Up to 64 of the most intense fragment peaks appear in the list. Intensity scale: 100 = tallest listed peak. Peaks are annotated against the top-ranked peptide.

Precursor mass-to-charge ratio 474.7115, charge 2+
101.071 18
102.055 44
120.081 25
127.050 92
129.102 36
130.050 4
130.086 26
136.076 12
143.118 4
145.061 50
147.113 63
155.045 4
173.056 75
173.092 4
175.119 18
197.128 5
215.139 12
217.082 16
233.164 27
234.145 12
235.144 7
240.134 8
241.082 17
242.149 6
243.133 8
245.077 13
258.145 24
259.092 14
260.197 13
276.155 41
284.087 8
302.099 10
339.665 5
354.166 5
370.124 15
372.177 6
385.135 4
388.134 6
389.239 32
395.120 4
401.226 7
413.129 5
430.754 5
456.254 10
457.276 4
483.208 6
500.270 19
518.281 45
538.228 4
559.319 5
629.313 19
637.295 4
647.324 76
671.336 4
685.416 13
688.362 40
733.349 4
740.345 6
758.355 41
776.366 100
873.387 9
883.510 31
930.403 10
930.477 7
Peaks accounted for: 147.113 y1 | 276.155 y2 | 389.239 y3 | 518.281 y4 | 647.324 y5 | 776.366 y6 | 173.056 b2 | 302.099 b3 | 129.102 y1-H2O | 130.086 y1-NH3 | 258.145 y2-H2O | 500.270 y4-H2O | 629.313 y5-H2O | 758.355 y6-H2O | 873.387 y7-H2O | 155.045 b2-H2O | 284.087 b3-H2O | 413.129 b4-H2O | 145.061 a2 | 215.139 int. EL-CO | 217.082 int. DE-CO | 241.082 int. EE-H2O | 243.133 int. EL | 245.077 int. DE | 259.092 int. EE | 354.166 int. EEL-H2O | 370.124 int. EEE-H2O | 372.177 int. EEL | 388.134 int. EEE | 102.055 immonium E
Peptide candidates: {"GDEEELEK": "99%"}
Modified residues: none
Chemical formula: C38H61N9O19
Calculated mass: 947.4084 Da
Precursor mass error: +0.1 ppm
Matched intensity: 66%

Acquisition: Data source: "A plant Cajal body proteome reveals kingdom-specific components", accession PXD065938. Species: Nicotiana benthamiana. The sample: material: leaf nuclear fractions and isolated Cajal bodies; extract: fluorescence-activated sorted nuclei and particles, crosslink reversed; method: label-free, Orbitrap Exploris 480, top20 HCD; pooled peak list. Digestion was done with trypsin. Processing: isotope clusters collapsed and converted to charge 1; other peaks left as measured.